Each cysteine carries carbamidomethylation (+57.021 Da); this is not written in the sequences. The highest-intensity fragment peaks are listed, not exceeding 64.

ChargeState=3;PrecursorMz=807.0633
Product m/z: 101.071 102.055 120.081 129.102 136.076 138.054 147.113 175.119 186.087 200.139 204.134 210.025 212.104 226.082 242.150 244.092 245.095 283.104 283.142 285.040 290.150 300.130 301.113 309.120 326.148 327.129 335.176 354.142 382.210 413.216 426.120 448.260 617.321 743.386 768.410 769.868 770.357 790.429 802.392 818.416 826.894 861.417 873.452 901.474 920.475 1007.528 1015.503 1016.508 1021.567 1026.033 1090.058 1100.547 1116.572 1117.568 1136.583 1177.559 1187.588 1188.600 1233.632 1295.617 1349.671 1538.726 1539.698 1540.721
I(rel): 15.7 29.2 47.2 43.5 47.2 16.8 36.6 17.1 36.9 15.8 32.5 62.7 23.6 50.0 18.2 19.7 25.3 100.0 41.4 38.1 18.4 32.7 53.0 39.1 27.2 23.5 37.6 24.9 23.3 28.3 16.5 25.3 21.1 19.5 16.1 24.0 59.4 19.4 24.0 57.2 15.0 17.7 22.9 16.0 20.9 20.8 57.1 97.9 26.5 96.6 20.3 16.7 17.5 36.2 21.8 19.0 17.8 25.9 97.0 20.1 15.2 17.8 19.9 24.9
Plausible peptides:
1. NANIAAGGVLPM(+15.99)CQDTGTAIIMGK	0.85
Modified residues: oxidation on M12 | Measured neutral mass: 2418.168 Da | Residues the ladder does not order: N1-A2, A5-V9, P11-I20
Peak identities:
  101.07 immonium Q
  129.10 y_1-H2O
  147.11 y_1
  186.09 b_2
  204.13 y_2
  283.10 b_3-NH3
  300.13 b_3
  335.18 y_3
  413.22 b_4
  448.26 y_4
  768.41 b_9
  769.87 y_14++
  1116.57 y_11-H2O
  1117.57 y_22++
  1349.67 b_14-CH4SO
  1538.73 y_14

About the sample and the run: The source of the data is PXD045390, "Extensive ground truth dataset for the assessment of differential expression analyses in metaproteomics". The protease here was trypsin. Instrument used: Orbitrap Exploris 480. Fragmentation used: HCD.